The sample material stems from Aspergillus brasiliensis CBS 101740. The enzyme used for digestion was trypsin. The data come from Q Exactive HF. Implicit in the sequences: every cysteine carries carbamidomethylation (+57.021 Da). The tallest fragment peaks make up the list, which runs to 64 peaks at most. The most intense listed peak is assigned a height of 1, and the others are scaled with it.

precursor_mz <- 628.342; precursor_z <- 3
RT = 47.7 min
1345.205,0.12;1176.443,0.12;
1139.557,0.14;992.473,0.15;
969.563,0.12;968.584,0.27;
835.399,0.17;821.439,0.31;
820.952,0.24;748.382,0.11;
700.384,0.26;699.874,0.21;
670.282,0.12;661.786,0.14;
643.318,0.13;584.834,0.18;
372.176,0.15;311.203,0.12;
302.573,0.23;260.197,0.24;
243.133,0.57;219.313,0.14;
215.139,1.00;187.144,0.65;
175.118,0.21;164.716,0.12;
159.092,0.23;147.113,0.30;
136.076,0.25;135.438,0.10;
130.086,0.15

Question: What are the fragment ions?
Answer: 147.113 [y1], 260.197 [y2], 187.144 [y3²⁺], 968.584 [y8], 584.834 [y10²⁺], 820.952 [y14²⁺], 243.133 [b2], 372.176 [b3], 130.086 [y1-NH3], 215.139 [a2]

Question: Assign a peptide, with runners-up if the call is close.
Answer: LEELTEAEPDRVQIIK [0.99]

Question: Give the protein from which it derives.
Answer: fumarate reductase (NADH) (ASPBRDRAFT_43079, A0A1L9UJ02), residues 11 to 26.

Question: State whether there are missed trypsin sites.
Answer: 1; cleavage was missed after R11.

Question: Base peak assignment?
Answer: m/z 215.139 is a2: the first 2 residues (LE), charge 1+, minus CO.

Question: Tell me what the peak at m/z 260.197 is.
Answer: The peak at m/z 260.197 comes from y2, that is, the last 2 residues (IK), charge 1+.